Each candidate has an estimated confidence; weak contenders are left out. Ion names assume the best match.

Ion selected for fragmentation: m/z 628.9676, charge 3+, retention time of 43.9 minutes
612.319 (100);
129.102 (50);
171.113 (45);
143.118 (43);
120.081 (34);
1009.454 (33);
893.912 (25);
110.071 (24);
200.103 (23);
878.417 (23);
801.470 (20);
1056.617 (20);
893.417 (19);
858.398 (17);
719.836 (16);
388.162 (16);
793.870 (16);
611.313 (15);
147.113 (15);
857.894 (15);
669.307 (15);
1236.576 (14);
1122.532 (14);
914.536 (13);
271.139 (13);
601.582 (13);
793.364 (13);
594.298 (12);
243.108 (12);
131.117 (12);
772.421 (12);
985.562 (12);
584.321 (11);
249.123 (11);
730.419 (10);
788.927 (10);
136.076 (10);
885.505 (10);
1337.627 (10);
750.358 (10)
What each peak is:
  147.113 y1
  878.417 y7
  1009.454 y8
  1122.532 y9
  1236.576 y10
  1337.627 y11
  669.307 y11++
  719.836 y12++
  793.364 y13++
  857.894 y14++
  893.417 y15++
  171.113 b2
  129.102 y1-H2O
  143.118 a2
  120.081 imm F
  793.870 y13++ isotope
  858.398 y14++ isotope
  893.912 y15++ isotope
Sequence: VAEFTTNLMEEEEKSK (high)
Modifications: none
Chemical formula: C80H129N19O31S
Error: -0.7 ppm
Share of listed intensity explained: 51%
Bonds covered: 10 of 15
Protein: Myosin-9 (Myh9, Q8VDD5)
Protein positions: 1001-1016
Measured neutral mass: 1883.881 Da
Order not shown by the fragments: E10-S15

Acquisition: Sample source (organism): Mus musculus. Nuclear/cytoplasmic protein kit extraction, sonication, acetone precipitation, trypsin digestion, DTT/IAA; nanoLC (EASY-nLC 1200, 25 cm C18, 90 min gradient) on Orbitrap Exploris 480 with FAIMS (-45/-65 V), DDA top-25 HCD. Experimental condition: material: primary myoblasts; genotype: floxed control (Tnf flox); time: 2 days differentiation; extract: nuclear protein fraction. Protein cleavage by trypsin. Tandem mass spectra were obtained on Orbitrap Exploris 480 by means of HCD fragmentation.